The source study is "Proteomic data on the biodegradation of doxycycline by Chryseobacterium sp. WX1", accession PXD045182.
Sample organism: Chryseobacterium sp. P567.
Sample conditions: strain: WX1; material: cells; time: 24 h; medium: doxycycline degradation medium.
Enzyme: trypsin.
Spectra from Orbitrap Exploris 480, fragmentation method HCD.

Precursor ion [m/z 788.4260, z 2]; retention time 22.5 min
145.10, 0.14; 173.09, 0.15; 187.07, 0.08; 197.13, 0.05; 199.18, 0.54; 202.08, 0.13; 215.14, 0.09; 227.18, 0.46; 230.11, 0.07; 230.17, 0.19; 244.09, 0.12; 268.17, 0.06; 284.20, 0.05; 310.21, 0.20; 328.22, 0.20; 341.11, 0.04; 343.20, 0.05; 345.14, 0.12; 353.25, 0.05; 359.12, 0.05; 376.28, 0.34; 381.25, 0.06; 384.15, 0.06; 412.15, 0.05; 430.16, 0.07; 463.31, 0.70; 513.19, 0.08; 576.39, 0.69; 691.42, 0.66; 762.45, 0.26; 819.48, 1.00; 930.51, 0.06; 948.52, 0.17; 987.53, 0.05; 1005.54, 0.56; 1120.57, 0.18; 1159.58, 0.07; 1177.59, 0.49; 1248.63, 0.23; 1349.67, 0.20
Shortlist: {"ILTAGDGEGADLSK(+229.16)": "99%"}
Molecular formula: C64[13C]4H115N16[15N]O25
Theoretical neutral mass: 1574.8355 Da
Intensity explained: 93%
Backbone bonds with an ion: 12 of 13
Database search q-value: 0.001
Marked peaks:
145.10, 0.14 = internal TA-CO; 173.09, 0.15 = internal TA; 187.07, 0.08 = internal GE; 197.13, 0.05 = internal LT-H2O; 199.18, 0.54 = a(2); 202.08, 0.13 = ?; 215.14, 0.09 = internal LT; 227.18, 0.46 = b(2); 230.11, 0.07 = internal TAG; 230.17, 0.19 = whole tag; 244.09, 0.12 = internal AGD; 268.17, 0.06 = ?; 284.20, 0.05 = ?; 310.21, 0.20 = b(3)-H2O; 328.22, 0.20 = b(3); 341.11, 0.04 = ?; 343.20, 0.05 = internal LTAG; 345.14, 0.12 = internal TAGD; 353.25, 0.05 = ?; 359.12, 0.05 = internal GDGE; 376.28, 0.34 = y(1); 381.25, 0.06 = b(4)-H2O; 384.15, 0.06 = ?; 412.15, 0.05 = ?; 430.16, 0.07 = ?; 463.31, 0.70 = y(2); 513.19, 0.08 = ?; 576.39, 0.69 = y(3); 691.42, 0.66 = y(4); 762.45, 0.26 = y(5); 819.48, 1.00 = y(6); 930.51, 0.06 = y(7)-H2O; 948.52, 0.17 = y(7); 987.53, 0.05 = y(8)-H2O; 1005.54, 0.56 = y(8); 1120.57, 0.18 = y(9); 1159.58, 0.07 = y(10)-H2O; 1177.59, 0.49 = y(10); 1248.63, 0.23 = y(11); 1349.67, 0.20 = y(12)